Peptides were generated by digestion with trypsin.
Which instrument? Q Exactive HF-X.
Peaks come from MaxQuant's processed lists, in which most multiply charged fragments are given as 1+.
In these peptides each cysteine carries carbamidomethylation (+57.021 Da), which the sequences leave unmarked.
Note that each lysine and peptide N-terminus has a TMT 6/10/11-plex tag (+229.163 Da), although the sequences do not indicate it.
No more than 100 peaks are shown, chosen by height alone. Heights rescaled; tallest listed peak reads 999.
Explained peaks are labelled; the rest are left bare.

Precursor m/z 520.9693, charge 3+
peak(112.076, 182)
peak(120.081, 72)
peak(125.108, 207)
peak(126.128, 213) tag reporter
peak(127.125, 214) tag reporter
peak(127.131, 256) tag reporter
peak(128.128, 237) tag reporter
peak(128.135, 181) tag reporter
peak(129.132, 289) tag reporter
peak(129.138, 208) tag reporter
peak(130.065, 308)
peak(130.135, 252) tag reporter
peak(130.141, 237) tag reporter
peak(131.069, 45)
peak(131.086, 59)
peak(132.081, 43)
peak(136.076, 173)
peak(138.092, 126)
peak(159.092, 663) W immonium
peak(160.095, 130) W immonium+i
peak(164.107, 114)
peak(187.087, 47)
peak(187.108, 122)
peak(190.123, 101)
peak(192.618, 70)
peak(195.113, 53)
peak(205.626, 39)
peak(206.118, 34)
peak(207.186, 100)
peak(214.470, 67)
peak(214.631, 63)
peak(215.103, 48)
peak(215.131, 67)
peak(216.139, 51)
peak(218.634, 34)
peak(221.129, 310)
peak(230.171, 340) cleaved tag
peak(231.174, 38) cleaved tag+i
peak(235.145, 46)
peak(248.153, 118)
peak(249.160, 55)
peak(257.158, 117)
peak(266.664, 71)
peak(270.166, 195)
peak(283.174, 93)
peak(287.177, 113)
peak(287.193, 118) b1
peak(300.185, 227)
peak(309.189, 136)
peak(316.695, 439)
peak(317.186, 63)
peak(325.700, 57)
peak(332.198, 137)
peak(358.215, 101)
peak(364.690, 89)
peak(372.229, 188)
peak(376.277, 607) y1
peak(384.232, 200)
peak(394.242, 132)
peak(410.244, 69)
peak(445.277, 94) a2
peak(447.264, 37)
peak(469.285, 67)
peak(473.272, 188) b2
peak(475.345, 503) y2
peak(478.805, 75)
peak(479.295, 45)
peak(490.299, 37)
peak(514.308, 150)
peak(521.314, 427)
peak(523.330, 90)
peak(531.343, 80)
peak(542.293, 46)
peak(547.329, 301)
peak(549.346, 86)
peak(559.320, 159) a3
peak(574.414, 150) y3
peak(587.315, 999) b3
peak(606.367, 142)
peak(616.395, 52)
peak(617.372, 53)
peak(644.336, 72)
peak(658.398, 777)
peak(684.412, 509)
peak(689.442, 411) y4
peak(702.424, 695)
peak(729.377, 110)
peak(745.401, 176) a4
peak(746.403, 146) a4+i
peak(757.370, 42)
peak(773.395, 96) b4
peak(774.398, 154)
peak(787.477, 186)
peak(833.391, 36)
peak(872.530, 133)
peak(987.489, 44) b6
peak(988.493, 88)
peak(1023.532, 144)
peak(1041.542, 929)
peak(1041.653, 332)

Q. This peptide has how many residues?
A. Residue count: 9.

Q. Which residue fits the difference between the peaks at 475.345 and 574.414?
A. Observed difference: 99.069. Matching residue: valine (V). Residue mass: 99.068.

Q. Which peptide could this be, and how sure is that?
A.
- GWNWVDVVK (0.99)

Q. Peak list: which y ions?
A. y1, y2, y3 and y4.

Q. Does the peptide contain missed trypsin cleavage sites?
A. No missed sites.